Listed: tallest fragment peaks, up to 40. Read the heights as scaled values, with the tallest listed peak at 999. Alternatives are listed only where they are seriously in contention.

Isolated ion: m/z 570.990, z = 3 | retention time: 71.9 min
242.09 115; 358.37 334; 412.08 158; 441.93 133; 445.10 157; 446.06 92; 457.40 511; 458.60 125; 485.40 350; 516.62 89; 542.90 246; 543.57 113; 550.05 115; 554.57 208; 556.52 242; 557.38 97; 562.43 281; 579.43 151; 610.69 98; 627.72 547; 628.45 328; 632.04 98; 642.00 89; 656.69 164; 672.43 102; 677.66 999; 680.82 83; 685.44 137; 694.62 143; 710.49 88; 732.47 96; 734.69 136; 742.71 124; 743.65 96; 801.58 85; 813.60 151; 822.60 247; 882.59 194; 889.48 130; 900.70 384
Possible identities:
- IGRPVAEVFDAVVNPK: high, 90%
Molecular formula: C78H127N21O22 | Theoretical neutral mass: 1709.9465 Da | Matched intensity: 51% | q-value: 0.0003 | Protein match: ATPase (GFL91_10735, A0A4R0BNC0) | Neutral mass: 1709.948 Da | Residues whose order the peaks leave open: I1-V8, P15-K16
Ion assignments:
ion	m/z
y3	358.37
b8^2	412.08
y4	457.40
y4 iso1	458.60
b9^2	485.40
b10^2	542.90
y5	556.52
y5 iso1	557.38
b12^2 or y6	627.72
b13^2	677.66
b14^2	734.69
b8	822.60
y8	889.48

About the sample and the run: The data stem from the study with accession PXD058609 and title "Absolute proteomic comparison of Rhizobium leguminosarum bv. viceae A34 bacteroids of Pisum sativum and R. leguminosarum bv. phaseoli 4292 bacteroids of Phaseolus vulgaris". Sample details: material: root nodule bacteroids. The enzyme used for digestion was trypsin. Acquisition details: instrument LTQ Orbitrap, fragmentation CID. Fragment tolerance: 0.5 m/z.